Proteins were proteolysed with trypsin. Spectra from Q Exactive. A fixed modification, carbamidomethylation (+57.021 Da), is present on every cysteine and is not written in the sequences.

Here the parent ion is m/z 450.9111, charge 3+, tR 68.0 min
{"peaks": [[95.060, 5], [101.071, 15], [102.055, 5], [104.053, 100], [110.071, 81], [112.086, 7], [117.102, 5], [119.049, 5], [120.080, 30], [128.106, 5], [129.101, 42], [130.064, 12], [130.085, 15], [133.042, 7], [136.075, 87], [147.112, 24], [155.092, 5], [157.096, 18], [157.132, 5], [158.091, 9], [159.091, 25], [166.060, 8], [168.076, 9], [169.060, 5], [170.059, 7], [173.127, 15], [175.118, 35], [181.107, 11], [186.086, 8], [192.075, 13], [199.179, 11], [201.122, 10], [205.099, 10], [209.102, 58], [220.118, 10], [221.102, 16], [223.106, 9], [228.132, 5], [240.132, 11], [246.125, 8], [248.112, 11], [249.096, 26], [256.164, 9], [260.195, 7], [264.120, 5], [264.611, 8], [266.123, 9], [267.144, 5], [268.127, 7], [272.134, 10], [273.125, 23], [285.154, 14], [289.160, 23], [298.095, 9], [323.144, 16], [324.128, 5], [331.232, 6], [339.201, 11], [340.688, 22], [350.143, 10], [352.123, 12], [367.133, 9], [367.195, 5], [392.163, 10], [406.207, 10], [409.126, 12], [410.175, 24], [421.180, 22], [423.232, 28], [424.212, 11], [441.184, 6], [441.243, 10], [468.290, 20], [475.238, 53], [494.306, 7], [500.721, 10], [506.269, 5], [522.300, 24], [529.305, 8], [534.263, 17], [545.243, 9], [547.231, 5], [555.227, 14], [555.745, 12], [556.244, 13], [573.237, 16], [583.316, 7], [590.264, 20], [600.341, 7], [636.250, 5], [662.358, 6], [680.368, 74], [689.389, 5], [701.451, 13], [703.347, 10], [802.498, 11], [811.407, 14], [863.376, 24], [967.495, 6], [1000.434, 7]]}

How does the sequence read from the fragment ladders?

The neutral mass calculated from the precursor m/z 450.9111 and charge 3+ is 1349.711 Da.

Series: y; read from: C-terminus; start: water plus a proton (19.018):
y1 147.112: +128.094 = K
y2 260.195: +113.083 = L/I
y3 331.232: +71.037 = A
y4 468.290: +137.058 = H
y5 583.316: +115.026 = D
y6 680.368: +97.052 = P
y7 811.407: +131.039 = M
y? 967.495: +156.088 = a gap consistent with R, or G + V
Interval from the last y ion to the full peptide (MH+): 383.22 = an unread stretch

b series | from N-terminus | start H+ (1.007):
b2 186.086: +185.079 = a gap consistent with A + N, or G + Q
b3 285.154: +99.068 = V
b? 441.243: +156.089 = a gap consistent with R, or G + V

Across the two ladders, b 285.154 to the complement of y 967.495: 99.08 = V
Across the two ladders, b 441.243 to the complement of y 967.495: 57.01 = G
Across the two ladders, b 441.243 to the complement of y 811.407: 99.08 = V

Reading, N- to C-terminus: [gap 185.079]VVGVMPDHALK (unresolved stretches are given as masses). L = Leu or Ile.

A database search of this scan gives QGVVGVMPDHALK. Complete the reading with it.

185.079 = QG (calculated 185.080)
Calculated mass 1349.713 Da; observed 1349.711 Da.

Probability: 99%
Labelled peaks: {"101.071": "a1", "104.053": "immonium M", "110.071": "immonium H", "129.101": "y1-18", "130.085": "y1-17", "147.112": "y1", "158.091": "a2", "168.076": "b2-18", "169.060": "b2-17", "186.086": "b2", "256.164": "GVV internal", "260.195": "y2", "267.144": "b3-18", "268.127": "b3-17", "285.154": "b3", "324.128": "DHA internal", "331.232": "y3", "340.688": "y6(2+)", "350.143": "PDH internal", "367.195": "b4-17", "406.207": "y7(2+)", "421.180": "PDHA internal", "423.232": "b5-18", "424.212": "b5-17", "441.243": "b5", "468.290": "y4", "522.300": "b6-18", "534.263": "PDHAL internal", "583.316": "y5", "662.358": "y6-18", "680.368": "y6", "811.407": "y7", "967.495": "y9"}